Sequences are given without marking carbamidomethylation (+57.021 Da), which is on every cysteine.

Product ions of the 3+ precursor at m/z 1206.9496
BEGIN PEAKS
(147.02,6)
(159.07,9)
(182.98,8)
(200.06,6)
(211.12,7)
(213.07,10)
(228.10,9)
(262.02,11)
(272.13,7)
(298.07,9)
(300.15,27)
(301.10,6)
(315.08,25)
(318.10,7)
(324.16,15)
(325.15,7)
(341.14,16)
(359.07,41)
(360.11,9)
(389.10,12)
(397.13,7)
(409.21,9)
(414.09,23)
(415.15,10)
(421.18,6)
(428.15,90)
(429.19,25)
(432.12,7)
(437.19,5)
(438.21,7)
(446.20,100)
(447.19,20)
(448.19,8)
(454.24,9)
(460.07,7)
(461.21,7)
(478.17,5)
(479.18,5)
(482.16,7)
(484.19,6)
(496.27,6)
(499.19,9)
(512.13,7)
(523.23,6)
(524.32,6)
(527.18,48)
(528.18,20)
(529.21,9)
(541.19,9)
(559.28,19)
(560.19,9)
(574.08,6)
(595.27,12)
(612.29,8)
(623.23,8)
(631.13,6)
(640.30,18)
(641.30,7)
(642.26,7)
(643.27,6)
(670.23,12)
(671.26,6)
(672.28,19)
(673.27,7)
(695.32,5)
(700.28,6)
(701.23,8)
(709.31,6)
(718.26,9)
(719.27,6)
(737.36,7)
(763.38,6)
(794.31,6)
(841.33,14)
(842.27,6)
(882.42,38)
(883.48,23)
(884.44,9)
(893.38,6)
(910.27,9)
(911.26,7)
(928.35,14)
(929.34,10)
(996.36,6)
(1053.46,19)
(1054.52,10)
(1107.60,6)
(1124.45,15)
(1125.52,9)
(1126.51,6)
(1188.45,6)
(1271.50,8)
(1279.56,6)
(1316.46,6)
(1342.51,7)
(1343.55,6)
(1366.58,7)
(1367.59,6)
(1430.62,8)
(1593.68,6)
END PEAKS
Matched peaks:
- 147.02: y1 +K
- 262.02: y2 +D
- 359.07: y3 +P
- 446.20: y4 +S
- 559.28: y5 +I
- 672.28: y6 +L
- 882.42: y8 +PL
- 996.36: y9 +N
- 1053.46: y10 +G
- 1124.45: y11 +A
- 1271.50: y12 +M[+15.9949]
- 1342.51: y13 +A
- 300.15: b2 +IW
- 428.15: b3 +Q
- 527.18: b4 +V
- 640.30: b5 +L
- 737.36: b6 +P
- 454.24: b8++ +LG
- 1366.58: b13
- 341.14: y3-H2O
- 541.19: y5-H2O
- 1107.60: y11-NH3
- 623.23: b5-NH3
- 272.13: a2
- 612.29: a5
- 709.31: a6
- 499.19: a4 or y9++
- 159.07: imm. W
- 360.11: y3 M+1
- 429.19: b3 M+1
- 447.19: y4 M+1
- 528.18: b4 M+1
- 560.19: y5 M+1
- 641.30: b5 M+1
- 673.27: y6 M+1
- 883.48: y8 M+1
- 1054.52: y10 M+1
- 1125.52: y11 M+1
- 1343.55: y13 M+1
- 1367.59: b13 M+1
Sequence: IWQVLPLGPTGFGNSPYQAYSAM[+15.9949]AGNPLLISPDK 99%
Modifications: oxidation on M23 | Formula: C167H252N40O48S | Theoretical neutral mass: 3617.8228 Da | Mass error: +1.1 ppm | Cleavages seen: 19 of 33 | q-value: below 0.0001 | Protein: 4-alpha-glucanotransferase (Tery_1296, Q116E8) | Location: 43-76 | Precursor neutral mass: 3617.827 Da | Residues the ladder does not order: I1-W2, L7-G8, P9-G13, N14-S21, P27-L28

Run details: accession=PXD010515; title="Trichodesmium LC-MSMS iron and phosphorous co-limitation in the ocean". The sample was sourced from Trichodesmium erythraeum IMS101. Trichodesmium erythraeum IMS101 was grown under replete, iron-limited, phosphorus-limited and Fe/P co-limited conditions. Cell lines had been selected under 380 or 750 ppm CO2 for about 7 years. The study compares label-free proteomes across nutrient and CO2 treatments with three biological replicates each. The sample: strain: IMS101. The protease here was trypsin. The instrument used was Orbitrap Fusion. Fragment m/z values are accurate only to about 0.5.